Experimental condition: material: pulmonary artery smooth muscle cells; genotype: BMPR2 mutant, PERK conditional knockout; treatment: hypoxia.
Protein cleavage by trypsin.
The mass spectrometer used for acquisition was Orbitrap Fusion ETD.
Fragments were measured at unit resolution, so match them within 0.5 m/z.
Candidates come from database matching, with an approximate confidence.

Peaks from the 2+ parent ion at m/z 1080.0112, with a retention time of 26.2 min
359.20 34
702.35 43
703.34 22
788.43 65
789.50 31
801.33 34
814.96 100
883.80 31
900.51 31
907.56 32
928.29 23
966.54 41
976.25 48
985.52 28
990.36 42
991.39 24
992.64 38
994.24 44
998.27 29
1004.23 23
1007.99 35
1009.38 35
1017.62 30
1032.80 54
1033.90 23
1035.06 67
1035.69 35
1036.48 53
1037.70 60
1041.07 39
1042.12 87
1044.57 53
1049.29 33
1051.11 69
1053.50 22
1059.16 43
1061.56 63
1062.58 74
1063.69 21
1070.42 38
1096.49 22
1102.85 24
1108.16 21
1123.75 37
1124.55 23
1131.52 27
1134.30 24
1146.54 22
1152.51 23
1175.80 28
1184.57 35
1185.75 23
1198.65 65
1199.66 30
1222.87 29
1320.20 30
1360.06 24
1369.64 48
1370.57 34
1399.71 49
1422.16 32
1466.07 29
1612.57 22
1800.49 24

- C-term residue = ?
  R (arginine).

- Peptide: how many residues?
  The peptide has 21 residues.

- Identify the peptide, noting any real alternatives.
  ATWGDGGDNSPSNVVSKQPSR, near certain

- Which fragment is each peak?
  [(359.20, "y3+ or b3+"), (702.35, "y6+"), (703.34, "y6+ isotope"), (801.33, "y7+"), (814.96, "y16++"), (900.51, "y8+"), (994.24, "y19++"), (1044.57, "y20++"), (1198.65, "y11+"), (1199.66, "y11+ isotope"), (1399.71, "y13+")]

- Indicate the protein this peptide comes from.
  Synaptosomal-associated protein 23 (Snap23, O09044), residues 101 to 121.

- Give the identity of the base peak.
  The peak at m/z 814.96 belongs to y16++, i.e. the last 16 residues (GGDNSPSNVVSKQPSR), charge 2+.

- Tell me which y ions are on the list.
  y6, y7, y8, y11, y13, y16, y19 and y20.